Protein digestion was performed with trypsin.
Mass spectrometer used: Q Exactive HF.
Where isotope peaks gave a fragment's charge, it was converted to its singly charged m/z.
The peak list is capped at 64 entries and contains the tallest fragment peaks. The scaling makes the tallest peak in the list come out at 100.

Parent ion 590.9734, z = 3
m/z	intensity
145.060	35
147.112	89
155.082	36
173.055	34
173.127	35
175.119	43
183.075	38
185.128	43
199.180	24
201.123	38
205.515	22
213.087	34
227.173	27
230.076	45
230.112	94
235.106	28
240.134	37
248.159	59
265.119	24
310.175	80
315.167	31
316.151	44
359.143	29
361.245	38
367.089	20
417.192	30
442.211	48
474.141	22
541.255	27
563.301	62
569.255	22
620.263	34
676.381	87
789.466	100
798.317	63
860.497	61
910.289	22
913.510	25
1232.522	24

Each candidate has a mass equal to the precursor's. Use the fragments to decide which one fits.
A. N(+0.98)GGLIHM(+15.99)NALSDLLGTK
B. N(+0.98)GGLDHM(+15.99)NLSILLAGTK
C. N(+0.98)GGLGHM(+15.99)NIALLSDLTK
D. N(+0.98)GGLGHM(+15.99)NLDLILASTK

Result: C, N(+0.98)GGLGHM(+15.99)NIALLSDLTK.

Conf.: fairly confident, 95%
Annotated peaks: y7 789.466 | y1 147.112 | y6 676.381 | b8 798.317 | y5 563.301 | y8 860.497 | y2 248.159 | b3 230.076 | internal-LSD 316.151 | internal-IA 185.128 | internal-LS 201.123 | y3 361.245 | a2 145.060 | internal-LS-CO 173.127 | b2 173.055 | internal-LL 227.173 | internal-LL-CO 199.180